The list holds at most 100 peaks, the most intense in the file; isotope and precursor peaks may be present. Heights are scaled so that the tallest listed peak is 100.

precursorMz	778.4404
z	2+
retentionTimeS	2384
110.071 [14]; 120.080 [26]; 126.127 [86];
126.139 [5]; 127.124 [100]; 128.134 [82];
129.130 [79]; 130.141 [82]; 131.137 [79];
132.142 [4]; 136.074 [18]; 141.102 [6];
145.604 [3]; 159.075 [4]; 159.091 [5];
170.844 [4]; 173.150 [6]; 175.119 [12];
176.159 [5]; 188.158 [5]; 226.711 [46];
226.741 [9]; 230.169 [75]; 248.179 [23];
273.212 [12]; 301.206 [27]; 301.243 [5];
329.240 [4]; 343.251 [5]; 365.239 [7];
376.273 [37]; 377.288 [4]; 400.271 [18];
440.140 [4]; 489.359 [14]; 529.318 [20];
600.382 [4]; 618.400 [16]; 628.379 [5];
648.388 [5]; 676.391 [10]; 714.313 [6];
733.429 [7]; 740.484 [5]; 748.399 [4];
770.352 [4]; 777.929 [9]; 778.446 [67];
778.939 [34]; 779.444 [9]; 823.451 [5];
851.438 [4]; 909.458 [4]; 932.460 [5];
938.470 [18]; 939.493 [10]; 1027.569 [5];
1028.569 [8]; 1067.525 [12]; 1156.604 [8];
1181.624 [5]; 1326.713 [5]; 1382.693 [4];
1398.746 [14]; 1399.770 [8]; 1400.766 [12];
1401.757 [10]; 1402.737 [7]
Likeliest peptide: [TMT6plex]-AVEFFDELK[TMT6plex]
Certainty: secure
Alternative assignments: n/a
PTMs: a TMT 6/10/11-plex tag on the N-terminus and a TMT 6/10/11-plex tag on K9
Molecular formula: C68[13C]8H116N12[15N]2O20
Monoisotopic mass: 1554.8699 Da
Intensity explained: 74%
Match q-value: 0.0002
Peak identities: y1 +K[TMT6plex] (376.273); y2 +L (489.359); y3 +E (618.400); y4 +D (733.429); y6 +FF (1027.569); y7 +E (1156.604); b1 +[TMT6plex]-A (301.206); b2 +V (400.271); b3 +E (529.318); b4 +F (676.391); b5 +F (823.451); b6 +D (938.470); b7 +E (1067.525); y3-H2O (600.382); a1 (273.212); a4 (648.388); precursor²⁺ (778.446); Imm-F (120.080); intact tag (230.169); reporter ion (126.127); reporter ion (127.124); reporter ion (128.134); reporter ion (129.130); reporter ion (130.141); reporter ion (131.137); reporter ion 13C (132.142); precursor²⁺ 13C (778.939); precursor²⁺ 13C2 (779.444)

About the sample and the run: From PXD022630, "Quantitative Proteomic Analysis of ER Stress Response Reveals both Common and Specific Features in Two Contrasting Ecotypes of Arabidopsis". The sample material stems from Arabidopsis thaliana. Sample details: material: whole seedlings. Digestion was done with trypsin. Instrument: Q Exactive, HCD.